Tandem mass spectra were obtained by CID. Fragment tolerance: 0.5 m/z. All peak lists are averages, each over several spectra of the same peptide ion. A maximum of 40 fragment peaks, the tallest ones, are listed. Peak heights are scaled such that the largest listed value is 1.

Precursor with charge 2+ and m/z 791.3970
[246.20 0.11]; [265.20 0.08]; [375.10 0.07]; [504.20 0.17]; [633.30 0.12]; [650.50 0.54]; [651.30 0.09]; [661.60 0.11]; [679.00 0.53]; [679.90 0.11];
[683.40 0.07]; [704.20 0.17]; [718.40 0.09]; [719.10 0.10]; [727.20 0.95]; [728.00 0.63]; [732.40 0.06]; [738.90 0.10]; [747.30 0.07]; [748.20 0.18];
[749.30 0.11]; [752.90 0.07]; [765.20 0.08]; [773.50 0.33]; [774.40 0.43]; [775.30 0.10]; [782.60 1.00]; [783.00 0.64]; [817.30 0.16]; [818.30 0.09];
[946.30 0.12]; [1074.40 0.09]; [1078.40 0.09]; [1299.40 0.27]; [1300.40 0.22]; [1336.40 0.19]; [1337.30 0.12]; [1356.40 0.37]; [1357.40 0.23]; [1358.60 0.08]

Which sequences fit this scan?
#1 KPGPGAQELAEEEAR: very high, 99%

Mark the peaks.
246.20 (y(2) +AR), 375.10 (y(3) +E), 504.20 (y(4) +E), 633.30 (y(5) +E), 704.20 (y(6) +A), 817.30 (y(7) +L), 946.30 (y(8) +E), 1074.40 (y(9) +Q), 1299.40 (y(12) +PGA), 650.50 (y(12)^2+), 1356.40 (y(13) +G), 679.00 (y(13)^2+), 727.20 (y(14)^2+ +P), 765.20 (b(8)), 1078.40 (b(11) +LAE), 1336.40 (b(13) +EE), 718.40 (y(14)-H2O^2+), 265.20 (b(3)-H2O), 747.30 (b(8)-H2O), 748.20 (b(8)-NH3), 782.60 (parent-H2O^2+), 749.30 (b(8)-NH3 13C), 818.30 (y(7) 13C), 1300.40 (y(12) 13C), 1337.30 (b(13) 13C), 1357.40 (y(13) 13C)

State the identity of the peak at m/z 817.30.
Assignment for m/z 817.30: y(7), i.e. the last 7 residues (LAEEEAR), charge 1+.

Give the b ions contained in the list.
b8, b11 and b13.

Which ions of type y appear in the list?
y2, y3, y4, y5, y6, y7, y8, y9, y12, y13 and y14.

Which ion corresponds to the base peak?
It is parent-H2O^2+ at m/z 782.60: the whole peptide after loss of water.